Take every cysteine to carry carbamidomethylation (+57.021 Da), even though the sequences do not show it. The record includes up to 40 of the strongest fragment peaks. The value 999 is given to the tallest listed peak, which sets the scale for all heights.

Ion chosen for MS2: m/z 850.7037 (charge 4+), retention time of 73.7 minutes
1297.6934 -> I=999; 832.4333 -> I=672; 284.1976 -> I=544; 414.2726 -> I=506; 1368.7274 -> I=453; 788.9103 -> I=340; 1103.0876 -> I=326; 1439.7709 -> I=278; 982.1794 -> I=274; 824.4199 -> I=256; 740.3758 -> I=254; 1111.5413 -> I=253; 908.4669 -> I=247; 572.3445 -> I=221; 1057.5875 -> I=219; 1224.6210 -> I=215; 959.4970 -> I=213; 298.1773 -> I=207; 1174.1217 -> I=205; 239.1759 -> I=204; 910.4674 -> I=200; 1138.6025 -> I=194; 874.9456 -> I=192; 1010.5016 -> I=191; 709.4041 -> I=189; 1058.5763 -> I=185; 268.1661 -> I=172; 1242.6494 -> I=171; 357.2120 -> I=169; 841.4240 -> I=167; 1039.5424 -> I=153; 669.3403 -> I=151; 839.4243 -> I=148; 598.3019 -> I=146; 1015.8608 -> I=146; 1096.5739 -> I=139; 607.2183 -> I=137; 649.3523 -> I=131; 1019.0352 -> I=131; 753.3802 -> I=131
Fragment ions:
ion	m/z
y13	1297.6934
b3	284.1976
y4	414.2726
y14	1368.7274
y16^2+	788.9103
y22^2+	1103.0876
y15	1439.7709
y29^3+	982.1794
y6	572.3445
y9	959.4970
TPV internal	298.1773
y24^2+	1174.1217
y23^2+	1138.6025
y7	709.4041
y10	1058.5763
APV internal	268.1661
y25^2+	1242.6494
y31^3+	1039.5424
PVTYHA internal	669.3403
PVTYH internal	598.3019
y30^3+	1015.8608
y13^2+	649.3523
y20^2+	1019.0352
Sequence: LAVATPVTYHAAPAPVTYHAAPAAVSYHSAPVAK - near certain
PTMs: none | Molecular formula: C158H239N41O43 | Precursor mass error: +2.4 ppm | Share of listed intensity explained: 63% | Bonds covered: 17 of 33 | Protein: Putative cuticle protein (BmorCPR95, C0H6T7) | Protein positions: 106-139 | Measured neutral mass: 3398.786 Da

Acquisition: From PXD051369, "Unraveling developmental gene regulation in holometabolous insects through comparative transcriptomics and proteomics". The sample analysed here came from Bombyx mori. Sample conditions: material: whole animal; time: pupa, day 3 post-pupation; stage: pupa. Proteolysis was carried out with trypsin. Mass spectrometer Orbitrap Exploris 480, fragmentation HCD.